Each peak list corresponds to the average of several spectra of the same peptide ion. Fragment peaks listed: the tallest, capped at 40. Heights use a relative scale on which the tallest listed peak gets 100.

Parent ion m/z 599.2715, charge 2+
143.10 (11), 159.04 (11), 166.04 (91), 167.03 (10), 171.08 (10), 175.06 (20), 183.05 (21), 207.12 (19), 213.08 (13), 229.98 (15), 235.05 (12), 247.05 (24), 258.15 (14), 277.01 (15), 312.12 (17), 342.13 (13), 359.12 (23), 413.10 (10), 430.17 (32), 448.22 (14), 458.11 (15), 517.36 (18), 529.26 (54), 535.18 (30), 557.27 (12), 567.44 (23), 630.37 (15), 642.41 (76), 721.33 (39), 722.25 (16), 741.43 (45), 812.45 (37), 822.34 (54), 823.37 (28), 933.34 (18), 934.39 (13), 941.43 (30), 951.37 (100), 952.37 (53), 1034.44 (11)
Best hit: VM(ox)ETWSSWR
Chance of being right: 99%
Could also be: nothing close
Molecular formula: C53H76N14O16S
Explained intensity: 43%
Bond coverage: 6 of 8
Order taken from the database: V1-M2, S7-W8
Labelled peaks:
y7 951.37
y6 822.34
y7 M+1 952.37
y5 721.33
y3-H2O 430.17
y4 535.18
y6 M+1 823.37
b2 247.05
b3-NH3 359.12
y1 175.06
y7-H2O 933.34
y5 M+1 722.25
y3 448.22
imm W 159.04

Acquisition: This sample is of Zea mays origin. Frag. method: HCD. MS2 resolution: low (0.5 m/z tolerance).